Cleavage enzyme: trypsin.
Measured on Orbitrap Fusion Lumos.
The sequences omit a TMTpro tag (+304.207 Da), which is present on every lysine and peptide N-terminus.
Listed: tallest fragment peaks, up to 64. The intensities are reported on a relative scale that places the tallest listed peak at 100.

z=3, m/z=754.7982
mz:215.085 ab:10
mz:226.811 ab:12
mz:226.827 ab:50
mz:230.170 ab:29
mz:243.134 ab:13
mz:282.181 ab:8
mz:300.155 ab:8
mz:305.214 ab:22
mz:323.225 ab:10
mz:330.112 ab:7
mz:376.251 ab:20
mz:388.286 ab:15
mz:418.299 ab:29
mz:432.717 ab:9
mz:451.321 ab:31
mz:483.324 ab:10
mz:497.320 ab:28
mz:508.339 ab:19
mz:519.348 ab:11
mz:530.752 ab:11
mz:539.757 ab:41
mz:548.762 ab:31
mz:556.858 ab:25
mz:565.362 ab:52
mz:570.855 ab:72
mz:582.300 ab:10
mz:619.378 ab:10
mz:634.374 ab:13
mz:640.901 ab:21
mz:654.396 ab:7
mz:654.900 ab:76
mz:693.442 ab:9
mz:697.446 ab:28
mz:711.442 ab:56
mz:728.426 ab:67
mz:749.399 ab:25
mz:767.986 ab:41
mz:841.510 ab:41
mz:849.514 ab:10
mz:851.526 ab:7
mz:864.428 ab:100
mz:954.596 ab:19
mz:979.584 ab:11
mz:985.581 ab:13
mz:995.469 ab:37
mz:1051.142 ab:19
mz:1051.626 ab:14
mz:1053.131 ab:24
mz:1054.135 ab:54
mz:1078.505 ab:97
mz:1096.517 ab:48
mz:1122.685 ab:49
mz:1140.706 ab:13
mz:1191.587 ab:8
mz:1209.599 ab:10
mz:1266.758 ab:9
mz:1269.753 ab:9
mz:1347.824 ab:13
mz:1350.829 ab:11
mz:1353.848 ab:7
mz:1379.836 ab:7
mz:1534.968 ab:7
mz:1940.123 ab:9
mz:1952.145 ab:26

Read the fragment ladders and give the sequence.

Converting the precursor at m/z 754.7982 (3+) to neutral mass gives 2261.373 Da.

y ions, from the C-terminus, starting at water plus a proton (19.018):
y1 451.321: +432.303 = K(+304.21)
y2 508.339: +57.018 = G
y3 565.362: +57.023 = G
y4 728.426: +163.064 = Y
y5 841.510: +113.084 = L/I
y6 954.596: +113.086 = L/I
y8 1122.685: +168.089 = a gap that may be A + P (this step gives no order)
y9 1269.753: +147.068 = F
Delta (MH+ - last y): 992.63 = unidentified residues

Here is the b series, read from the N-terminus and starting from a proton (1.007):
b1 376.251: +375.244 = A with the terminal +304.21
b ion 1140.706: +764.455 = unidentified residues
b ion 1534.968: +394.262 = unidentified residues

From b 376.251, y 1269.753 and the neutral mass: 617.38 = unidentified residues

Result: A[gap 617.38]F[gap 168.089]LLYGGK, incomplete where a mass is shown. Mass does not tell L from I, so L stands for either.

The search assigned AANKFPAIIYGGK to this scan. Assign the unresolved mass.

617.38: ANK[TMTpro], 617.382 by calculation
168.089: PA, 168.090 by calculation
Whole peptide: calculated 2261.372 Da, measured 2261.373.

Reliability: secure, 99%
Matched peaks: b7^2 = 654.900; b5^2 = 570.855; y4 = 728.426; b8^2 = 711.442; y3 = 565.362; y8 = 1122.685; b9^2 = 767.986; y5 = 841.510; y1 = 451.321; b4^2 = 497.320; tag ion = 305.214; b1 = 376.251; y6 = 954.596; y2 = 508.339; b5 = 1140.706; b10^2 = 849.514; b6^2 = 619.378; y9 = 1269.753; internal-PAI = 282.181; b9 = 1534.968; y10^2 = 851.526